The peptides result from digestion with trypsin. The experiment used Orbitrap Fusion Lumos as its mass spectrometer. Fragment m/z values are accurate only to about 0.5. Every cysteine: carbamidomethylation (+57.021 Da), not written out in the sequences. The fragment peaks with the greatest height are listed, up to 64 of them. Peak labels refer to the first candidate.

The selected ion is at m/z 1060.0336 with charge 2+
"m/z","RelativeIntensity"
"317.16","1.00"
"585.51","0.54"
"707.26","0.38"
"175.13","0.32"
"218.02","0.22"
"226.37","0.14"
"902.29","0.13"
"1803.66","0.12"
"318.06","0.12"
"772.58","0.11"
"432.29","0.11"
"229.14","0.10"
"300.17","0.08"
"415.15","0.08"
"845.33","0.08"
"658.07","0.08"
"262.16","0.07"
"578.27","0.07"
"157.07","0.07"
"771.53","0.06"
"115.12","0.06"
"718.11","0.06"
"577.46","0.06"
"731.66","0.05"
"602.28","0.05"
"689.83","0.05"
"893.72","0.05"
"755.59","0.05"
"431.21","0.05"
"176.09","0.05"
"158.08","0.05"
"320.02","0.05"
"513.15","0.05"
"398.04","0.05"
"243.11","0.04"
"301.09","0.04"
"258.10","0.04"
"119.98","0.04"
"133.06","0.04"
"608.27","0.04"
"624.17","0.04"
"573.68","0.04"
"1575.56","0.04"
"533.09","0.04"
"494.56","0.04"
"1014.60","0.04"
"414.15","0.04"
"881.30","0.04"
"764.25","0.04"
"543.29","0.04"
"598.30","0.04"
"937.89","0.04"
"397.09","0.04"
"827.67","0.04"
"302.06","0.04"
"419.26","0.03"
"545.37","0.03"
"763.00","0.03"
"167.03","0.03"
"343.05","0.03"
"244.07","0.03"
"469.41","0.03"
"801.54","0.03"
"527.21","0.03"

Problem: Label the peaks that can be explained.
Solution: y1 +R at 175.13, y4 +DAA at 432.29, y5 +I at 545.37, y7 +LL at 771.53, y10 2+ +RIE at 585.51, b2 +GC at 218.02, b4 +VN at 431.21, b5 +F at 578.27, b6 +E at 707.26, b7 +G at 764.25, y1-H2O at 157.07, y2-NH3 at 229.14, y3-NH3 at 300.17, y4-NH3 at 415.15, y5-H2O at 527.21, b4-NH3 at 414.15, y3 or b3 at 317.16, y16 2+ or b16 2+ at 902.29, imm(F) at 119.98

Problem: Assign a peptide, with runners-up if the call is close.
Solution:
  GCVNFEGADRIELLIDAAR, high

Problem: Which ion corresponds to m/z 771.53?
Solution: m/z 771.53, ion y7, the last 7 residues (LLIDAAR), charge 1+.